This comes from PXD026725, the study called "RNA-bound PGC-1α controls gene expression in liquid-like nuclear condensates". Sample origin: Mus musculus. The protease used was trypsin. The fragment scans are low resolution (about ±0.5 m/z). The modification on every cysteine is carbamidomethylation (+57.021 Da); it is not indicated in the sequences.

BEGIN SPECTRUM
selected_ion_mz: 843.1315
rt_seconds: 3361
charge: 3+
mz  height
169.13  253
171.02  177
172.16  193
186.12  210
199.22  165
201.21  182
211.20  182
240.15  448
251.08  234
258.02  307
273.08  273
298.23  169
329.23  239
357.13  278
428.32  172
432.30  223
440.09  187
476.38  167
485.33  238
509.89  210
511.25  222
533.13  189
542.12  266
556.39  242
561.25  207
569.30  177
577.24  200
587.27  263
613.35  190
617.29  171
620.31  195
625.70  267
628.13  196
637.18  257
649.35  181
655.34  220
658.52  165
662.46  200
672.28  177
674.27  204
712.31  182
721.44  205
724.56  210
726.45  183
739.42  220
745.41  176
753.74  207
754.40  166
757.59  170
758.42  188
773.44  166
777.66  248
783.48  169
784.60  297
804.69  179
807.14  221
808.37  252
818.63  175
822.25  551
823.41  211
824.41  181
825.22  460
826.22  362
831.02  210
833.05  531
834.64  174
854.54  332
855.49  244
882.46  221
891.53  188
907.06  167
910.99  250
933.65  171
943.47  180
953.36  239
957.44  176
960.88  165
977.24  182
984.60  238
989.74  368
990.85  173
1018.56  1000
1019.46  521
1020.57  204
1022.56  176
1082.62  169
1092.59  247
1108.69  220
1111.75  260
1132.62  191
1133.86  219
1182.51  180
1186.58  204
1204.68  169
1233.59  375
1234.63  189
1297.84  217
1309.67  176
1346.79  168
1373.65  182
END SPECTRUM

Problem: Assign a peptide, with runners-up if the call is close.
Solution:
1. VSAVKADLGKIVLTNPVCTEVGEK, 99%

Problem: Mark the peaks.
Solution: 432.30: y4, 561.25: y5, 662.46: y6, 822.25: y7, 1018.56: y9, 509.89: y9++, 1132.62: y10, 1233.59: y11, 1346.79: y12, 258.02: b3, 357.13: b4, 556.39: b6, 1082.62: b11, 933.65: b18++, 169.13: b2-H2O, 240.15: b3-H2O, 485.33: b5 or b10++, 1019.46: y9 isotope, 1234.63: y11 isotope

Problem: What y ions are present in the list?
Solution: y4, y5, y6, y7, y9, y10, y11 and y12.

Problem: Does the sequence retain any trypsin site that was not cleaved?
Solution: 2, on the C-terminal side of K5 and K10.

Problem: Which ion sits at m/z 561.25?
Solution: The peak at m/z 561.25 comes from y5, that is, the last 5 residues (EVGEK), charge 1+.